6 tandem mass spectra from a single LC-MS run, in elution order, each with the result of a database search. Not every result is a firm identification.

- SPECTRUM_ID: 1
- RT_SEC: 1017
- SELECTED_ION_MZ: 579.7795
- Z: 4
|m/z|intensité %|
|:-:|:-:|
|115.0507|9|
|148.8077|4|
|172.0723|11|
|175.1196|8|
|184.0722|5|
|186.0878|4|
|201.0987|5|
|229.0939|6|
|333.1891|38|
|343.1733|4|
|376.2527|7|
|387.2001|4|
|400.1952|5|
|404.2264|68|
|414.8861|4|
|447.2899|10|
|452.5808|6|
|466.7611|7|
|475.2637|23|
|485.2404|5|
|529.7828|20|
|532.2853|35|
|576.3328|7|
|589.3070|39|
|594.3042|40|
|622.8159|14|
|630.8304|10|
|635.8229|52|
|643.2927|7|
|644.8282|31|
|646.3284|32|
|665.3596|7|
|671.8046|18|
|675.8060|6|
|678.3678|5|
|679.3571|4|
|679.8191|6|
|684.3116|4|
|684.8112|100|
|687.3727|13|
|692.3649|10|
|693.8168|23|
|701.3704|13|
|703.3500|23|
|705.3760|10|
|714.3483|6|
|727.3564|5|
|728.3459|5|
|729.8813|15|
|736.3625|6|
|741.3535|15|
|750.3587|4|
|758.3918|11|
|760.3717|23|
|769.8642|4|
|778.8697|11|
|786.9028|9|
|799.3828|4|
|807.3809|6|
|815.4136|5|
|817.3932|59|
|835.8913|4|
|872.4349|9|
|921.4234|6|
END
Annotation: 175.1196: y1+, 333.1891: y3+, 404.2264: y4+, 475.2637: y5+, 532.2853: y6+, 589.3070: y7+, 646.3284: y8+, 703.3500: y9+, 760.3717: y10+, 817.3932: y11+, 376.2527: b1+, 447.2899: b2+, 576.3328: b3+, 705.3760: b4+, 466.7611: b6++, 643.2927: b9++, 693.8168: b10++, 750.3587: b11++, 778.8697: b12++, 807.3809: b13++, 835.8913: b14++, 921.4234: b17++, 387.2001: y4-NH3+, 343.1733: y9-H2O++, 799.3828: y11-H2O+, 400.1952: y11-H2O++, 529.7828: b8-H3PO4++, 594.3042: b9-H3PO4++, 644.8282: b10-H3PO4++, 684.8112: b10-H2O++, 701.3704: b11-H3PO4++, 741.3535: b11-H2O++, 729.8813: b12-H3PO4++, 769.8642: b12-H2O++, 786.9028: b14-H3PO4++, 815.4136: b15-H3PO4++, 872.4349: b17-H3PO4++, 115.0507: int(GG), 172.0723: int(GGG), 186.0878: int(GGA), 229.0939: int(GGGG)
Call: [TMTpro]-AAEEARGS[Phospho]ETLGGGGGGAAGTR
Confidence in the match: very high, 99%
Could also be: none
Elemental formula: C83[13C]7H152N29[15N]2O38P | Calculated mass: 2315.0828 Da

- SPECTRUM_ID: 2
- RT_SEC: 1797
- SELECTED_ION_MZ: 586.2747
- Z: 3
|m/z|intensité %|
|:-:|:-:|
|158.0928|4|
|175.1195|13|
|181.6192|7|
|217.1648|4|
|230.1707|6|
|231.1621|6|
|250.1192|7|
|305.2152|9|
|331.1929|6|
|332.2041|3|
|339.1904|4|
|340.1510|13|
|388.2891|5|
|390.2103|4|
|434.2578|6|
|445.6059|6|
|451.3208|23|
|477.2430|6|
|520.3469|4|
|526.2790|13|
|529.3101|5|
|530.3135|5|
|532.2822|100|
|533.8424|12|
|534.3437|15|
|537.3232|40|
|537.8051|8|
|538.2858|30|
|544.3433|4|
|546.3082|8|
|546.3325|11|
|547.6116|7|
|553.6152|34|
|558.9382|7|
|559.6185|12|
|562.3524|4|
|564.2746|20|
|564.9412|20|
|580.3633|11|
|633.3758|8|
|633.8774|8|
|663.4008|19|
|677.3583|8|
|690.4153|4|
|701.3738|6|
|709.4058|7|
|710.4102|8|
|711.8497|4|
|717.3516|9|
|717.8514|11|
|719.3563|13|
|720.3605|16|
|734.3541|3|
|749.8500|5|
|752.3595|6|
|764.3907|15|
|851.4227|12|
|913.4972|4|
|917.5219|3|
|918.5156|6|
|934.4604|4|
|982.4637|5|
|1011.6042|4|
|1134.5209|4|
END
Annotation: 175.1195: y1+, 390.2103: y4+, 477.2430: y5+, 564.2746: y6+, 677.3583: y7+, 764.3907: y8+, 851.4227: y9+, 231.1621: b1++, 158.0928: y1-NH3+, 934.4604: y10-CH4SO+, 331.1929: b3-H3PO4++, 553.6152: precursor-H3PO4+++, 564.9412: precursor-CH4SO+++, 305.2152: whole tag
Call: [TMTpro]-RMS[Phospho]M[Oxidation]SSISSGSAR
Confidence in the match: high, 85%
Could also be: [TMTpro]-RM[Oxidation]S[Phospho]MSSISSGSAR (very low, 10%)
The fragments leave the site open.
Elemental formula: C59[13C]7H119N20[15N]2O27PS2 | Calculated mass: 1755.7970 Da

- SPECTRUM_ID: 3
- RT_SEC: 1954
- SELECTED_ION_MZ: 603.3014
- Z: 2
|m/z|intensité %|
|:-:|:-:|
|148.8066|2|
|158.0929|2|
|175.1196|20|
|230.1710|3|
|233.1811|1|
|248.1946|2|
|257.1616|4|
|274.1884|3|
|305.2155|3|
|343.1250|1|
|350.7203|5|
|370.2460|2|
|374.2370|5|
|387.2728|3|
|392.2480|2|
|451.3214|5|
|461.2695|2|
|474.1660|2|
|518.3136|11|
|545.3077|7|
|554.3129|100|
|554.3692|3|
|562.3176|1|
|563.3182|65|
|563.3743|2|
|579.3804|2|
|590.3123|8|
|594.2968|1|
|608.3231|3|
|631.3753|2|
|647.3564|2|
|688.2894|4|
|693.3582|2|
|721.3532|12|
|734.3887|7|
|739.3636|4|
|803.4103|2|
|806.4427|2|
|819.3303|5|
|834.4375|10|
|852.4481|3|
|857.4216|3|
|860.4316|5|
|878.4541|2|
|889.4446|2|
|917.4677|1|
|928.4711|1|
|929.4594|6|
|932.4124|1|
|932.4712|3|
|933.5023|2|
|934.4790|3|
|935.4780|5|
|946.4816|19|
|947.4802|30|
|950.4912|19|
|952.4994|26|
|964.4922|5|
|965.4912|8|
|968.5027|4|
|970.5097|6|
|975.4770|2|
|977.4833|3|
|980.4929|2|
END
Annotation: 175.1196: y1+, 274.1884: y2+, 387.2728: y3+, 518.3136: y4+, 647.3564: y5+, 734.3887: y6+, 688.2894: b3+, 819.3303: b4+, 932.4124: b5+, 158.0929: y1-NH3+, 257.1616: y2-NH3+, 370.2460: y3-NH3+, 461.2695: b2-H3PO4+, 590.3123: b3-H3PO4+, 721.3532: b4-H3PO4+, 834.4375: b5-H3PO4+, 933.5023: b6-H3PO4+, 554.3129: precursor-H3PO4++, 594.2968: precursor-H2O++, 305.2155: whole tag
Call: [TMTpro]-S[Phospho]SEMLVR
Confidence in the match: high, 85%
Could also be: [TMTpro]-SS[Phospho]EMLVR (very low, 10%)
The fragments leave the site open.
Elemental formula: C41[13C]7H86N11[15N]2O18PS | Calculated mass: 1204.5848 Da

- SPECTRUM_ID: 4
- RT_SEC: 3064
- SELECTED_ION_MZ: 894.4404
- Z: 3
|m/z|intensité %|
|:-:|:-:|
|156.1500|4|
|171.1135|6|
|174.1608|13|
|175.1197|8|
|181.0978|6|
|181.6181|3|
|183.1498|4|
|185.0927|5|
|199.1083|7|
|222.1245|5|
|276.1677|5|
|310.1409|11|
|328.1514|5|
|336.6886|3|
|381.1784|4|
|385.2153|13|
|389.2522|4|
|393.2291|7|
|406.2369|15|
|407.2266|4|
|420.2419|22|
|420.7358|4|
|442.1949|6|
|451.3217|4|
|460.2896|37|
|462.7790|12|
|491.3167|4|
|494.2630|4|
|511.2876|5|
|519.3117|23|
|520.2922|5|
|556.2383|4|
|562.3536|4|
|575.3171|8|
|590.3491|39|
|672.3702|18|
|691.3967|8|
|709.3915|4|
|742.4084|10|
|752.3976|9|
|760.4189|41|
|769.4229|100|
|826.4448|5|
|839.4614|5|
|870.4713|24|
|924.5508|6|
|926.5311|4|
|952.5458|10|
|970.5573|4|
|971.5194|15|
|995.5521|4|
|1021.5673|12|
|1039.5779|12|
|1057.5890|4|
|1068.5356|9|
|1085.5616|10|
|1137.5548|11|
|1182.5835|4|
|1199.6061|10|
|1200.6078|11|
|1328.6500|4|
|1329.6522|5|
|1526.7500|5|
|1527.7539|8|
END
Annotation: 175.1197: y1+, 276.1677: y2+, 389.2522: y3+, 460.2896: y4+, 575.3171: y5+, 672.3702: y6+, 336.6886: y6++, 769.4229: y7+, 385.2153: y7++, 870.4713: y8+, 971.5194: y9+, 1085.5616: y10+, 1199.6061: y11+, 1328.6500: y12+, 1526.7500: y14+, 420.2419: b1+, 519.3117: b2+, 590.3491: b3+, 691.3967: b4+, 1068.5356: b7+, 752.3976: y7-NH3+, 1182.5835: y11-NH3+, 760.4189: b5-H3PO4+, 970.5573: b7-H3PO4+, 1057.5890: b8-H3PO4+, 1137.5548: b8-H2O+, 491.3167: a2+, 562.3536: a3+, 171.1135: int(VA), 181.0978: int(PT-H2O), 185.0927: int(SP), 199.1083: int(PT), 310.1409: int(PPD), 328.1514: int(PTE), 381.1784: int(PPDA), 442.1949: int(PTEN), 494.2630: int(PPDAL), 556.2383: int(PTENN), 1200.6078: y11+ iso1, 1329.6522: y12+ iso1, 1527.7539: y14+ iso1
Call: [TMTpro]-DVATS[Phospho]PISPTENNTTPPDALTR
Confidence in the match: very high, 98%
Could also be: none
Elemental formula: C104[13C]7H183N28[15N]2O44P | Calculated mass: 2680.2918 Da

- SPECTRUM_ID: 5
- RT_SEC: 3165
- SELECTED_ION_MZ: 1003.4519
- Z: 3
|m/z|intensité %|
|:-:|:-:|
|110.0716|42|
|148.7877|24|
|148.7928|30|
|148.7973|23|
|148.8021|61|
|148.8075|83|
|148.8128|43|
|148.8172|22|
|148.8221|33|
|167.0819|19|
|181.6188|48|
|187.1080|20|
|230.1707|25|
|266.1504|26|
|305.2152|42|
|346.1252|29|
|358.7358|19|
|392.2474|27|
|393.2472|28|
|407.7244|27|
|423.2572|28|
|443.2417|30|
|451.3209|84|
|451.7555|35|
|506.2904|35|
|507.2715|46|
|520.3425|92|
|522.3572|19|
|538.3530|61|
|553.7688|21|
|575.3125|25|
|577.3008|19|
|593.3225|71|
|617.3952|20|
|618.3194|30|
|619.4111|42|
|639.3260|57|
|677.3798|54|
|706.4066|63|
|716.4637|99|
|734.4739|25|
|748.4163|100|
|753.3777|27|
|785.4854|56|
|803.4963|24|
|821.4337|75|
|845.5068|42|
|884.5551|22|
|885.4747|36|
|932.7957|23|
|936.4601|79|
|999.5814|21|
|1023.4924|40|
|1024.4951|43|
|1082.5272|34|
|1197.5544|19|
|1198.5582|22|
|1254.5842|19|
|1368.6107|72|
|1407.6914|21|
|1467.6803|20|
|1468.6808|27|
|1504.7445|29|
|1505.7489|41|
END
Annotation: 451.3209: y1+, 618.3194: y2+, 407.7244: y4++, 392.2474: b1+, 506.2904: b2+, 593.3225: b3+, 706.4066: b4+, 821.4337: b5+, 936.4601: b6+, 1023.4924: b7+, 1368.6107: b10+, 1467.6803: b11+, 520.3425: y2-H3PO4+, 619.4111: y3-H3PO4+, 716.4637: y4-H3PO4+, 358.7358: y4-H3PO4++, 803.4963: y5-H3PO4+, 575.3125: b3-H2O+, 346.1252: int(TED), 305.2152: whole tag, 1024.4951: b7+ iso1, 1468.6808: b11+ iso1
Call: [TMTpro]-SNSLDDSTEDVQS[Phospho]MDVSPVS[Phospho]K[TMTpro]
Confidence in the match: moderate, 75%
Could also be: [TMTpro]-SNSLDDSTEDVQSMDVS[Phospho]PVS[Phospho]K[TMTpro] (very low, 25%)
The fragments leave the site open.

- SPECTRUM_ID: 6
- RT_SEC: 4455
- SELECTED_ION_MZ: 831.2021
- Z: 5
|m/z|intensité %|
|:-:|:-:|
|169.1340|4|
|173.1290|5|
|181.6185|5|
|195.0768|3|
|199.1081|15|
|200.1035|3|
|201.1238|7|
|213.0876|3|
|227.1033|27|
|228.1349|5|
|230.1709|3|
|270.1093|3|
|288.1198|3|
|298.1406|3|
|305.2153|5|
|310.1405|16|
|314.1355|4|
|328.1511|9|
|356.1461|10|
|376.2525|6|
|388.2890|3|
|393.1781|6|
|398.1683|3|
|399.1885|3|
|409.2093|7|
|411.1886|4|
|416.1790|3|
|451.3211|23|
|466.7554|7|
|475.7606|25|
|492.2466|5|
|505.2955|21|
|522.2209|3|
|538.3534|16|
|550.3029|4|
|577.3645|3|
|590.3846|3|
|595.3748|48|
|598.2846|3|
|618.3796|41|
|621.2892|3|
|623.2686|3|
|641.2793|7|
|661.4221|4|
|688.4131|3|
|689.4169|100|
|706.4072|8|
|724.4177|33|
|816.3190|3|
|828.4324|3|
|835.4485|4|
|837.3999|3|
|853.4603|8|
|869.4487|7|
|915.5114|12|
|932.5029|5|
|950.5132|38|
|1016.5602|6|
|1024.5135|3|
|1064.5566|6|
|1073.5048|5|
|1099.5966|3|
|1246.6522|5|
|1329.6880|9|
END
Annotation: 451.3211: y1+, 538.3534: y2+, 595.3748: y3+, 724.4177: y4+, 853.4603: y5+, 950.5132: y6+, 475.7606: y6++, 1064.5566: y7+, 376.2525: b1+, 505.2955: b2+, 618.3796: b3+, 689.4169: b4+, 915.5114: b6+, 1016.5602: b7+, 1246.6522: b9+, 577.3645: y3-H2O+, 706.4072: y4-H2O+, 835.4485: y5-H2O+, 932.5029: y6-H2O+, 466.7554: y6-H2O++, 1099.5966: b8-H2O+, 1329.6880: b10-H3PO4+, 590.3846: a3+, 661.4221: a4+, 173.1290: int(TV-CO), 199.1081: int(PE-CO), 200.1035: int(QA), 201.1238: int(TV), 227.1033: int(PE), 228.1349: int(VQ), 270.1093: int(ATD-H2O), 288.1198: int(ATD), 298.1406: int(APE), 310.1405: int(PET-H2O), 328.1511: int(PET), 356.1461: int(PEE), 399.1885: int(APET), 416.1790: int(QATD), 305.2153: whole tag
Call: [TMTpro]-AELAPETTET[Phospho]PVET[Phospho]PETVQATDLSLNPEEGSK[TMTpro]
Confidence in the match: very low, 25%
Could also be: [TMTpro]-AELAPETTET[Phospho]PVETPETVQATDLS[Phospho]LNPEEGSK[TMTpro] (very low, 20%); [TMTpro]-AELAPETT[Phospho]ETPVETPETVQATDLS[Phospho]LNPEEGSK[TMTpro] (very low, 10%); [TMTpro]-AELAPETTETPVET[Phospho]PETVQATDLS[Phospho]LNPEEGSK[TMTpro] (very low, 5%)
The fragments leave the site open.

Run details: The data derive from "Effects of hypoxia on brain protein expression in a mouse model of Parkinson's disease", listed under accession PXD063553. The sample material stems from Mus musculus. The study tests whether chronic continuous hypoxia (11% oxygen) prevents neurodegeneration in a mouse Parkinson's disease model made by intrastriatal injection of alpha-synuclein preformed fibrils, with alpha-synuclein monomer as the control. Substantia nigra proteomes and phosphoproteomes from four groups (monomer or fibril injection, each under normoxia or hypoxia) were quantified by TMTpro multiplexing. Conditions of this sample: strain: C57BL/6J; material: substantia nigra; extract: phosphopeptide enrichment (Fe-NTA); method: TMTpro multiplex, Orbitrap LC-MS/MS; mixed conditions: alpha-synuclein monomer or preformed fibril injection, normoxia (21% oxygen) or hypoxia (11% oxygen). Peptides were generated by digestion with trypsin. The data were collected using HCD fragmentation.